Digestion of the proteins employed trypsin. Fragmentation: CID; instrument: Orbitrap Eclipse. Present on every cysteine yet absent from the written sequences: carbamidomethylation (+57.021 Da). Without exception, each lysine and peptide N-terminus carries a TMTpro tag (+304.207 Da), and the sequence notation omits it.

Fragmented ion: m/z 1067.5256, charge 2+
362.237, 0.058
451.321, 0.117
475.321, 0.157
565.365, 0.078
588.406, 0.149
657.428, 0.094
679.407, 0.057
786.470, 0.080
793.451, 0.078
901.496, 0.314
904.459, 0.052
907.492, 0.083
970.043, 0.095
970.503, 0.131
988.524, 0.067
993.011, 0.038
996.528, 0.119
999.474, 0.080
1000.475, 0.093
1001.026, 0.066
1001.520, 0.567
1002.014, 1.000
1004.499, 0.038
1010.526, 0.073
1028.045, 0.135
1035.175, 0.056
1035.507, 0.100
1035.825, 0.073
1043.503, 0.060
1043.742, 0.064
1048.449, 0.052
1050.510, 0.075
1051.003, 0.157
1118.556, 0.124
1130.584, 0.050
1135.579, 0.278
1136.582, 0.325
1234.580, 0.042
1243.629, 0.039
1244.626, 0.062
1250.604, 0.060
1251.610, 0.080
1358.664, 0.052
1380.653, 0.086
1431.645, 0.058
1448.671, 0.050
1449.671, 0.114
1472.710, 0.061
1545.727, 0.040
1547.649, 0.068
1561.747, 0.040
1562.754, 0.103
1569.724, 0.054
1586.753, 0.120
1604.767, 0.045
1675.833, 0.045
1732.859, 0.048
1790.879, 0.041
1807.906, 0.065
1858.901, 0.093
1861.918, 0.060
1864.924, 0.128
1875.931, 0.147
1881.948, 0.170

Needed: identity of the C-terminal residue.
It is lysine (K).

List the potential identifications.
GLIS(+79.97)EDNNNNNNK
Assignment confidence: firm
Other candidates: none in contention

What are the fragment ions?
451.32: y1
565.37: y2
679.41: y3
793.45: y4
907.49: y5
1135.58: y7
1250.60: y8
362.24: b1
475.32: b2
588.41: b3
999.47: b6
1118.56: y7-NH3
1448.67: y10-H3PO4
1561.75: y11-H3PO4
657.43: b4-H3PO4
786.47: b5-H3PO4
901.50: b6-H3PO4
1243.63: b9-H3PO4
1000.48: b6 isotope
1136.58: y7 isotope
1251.61: y8 isotope

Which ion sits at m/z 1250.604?
The ion observed at m/z 1250.604 is y8. It represents the last 8 residues (DNNNNNNK), charge 1+.

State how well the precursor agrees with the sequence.
The theoretical value, m/z 1067.5247, yields a relative error of +0.8 ppm.

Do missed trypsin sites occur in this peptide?
No missed sites.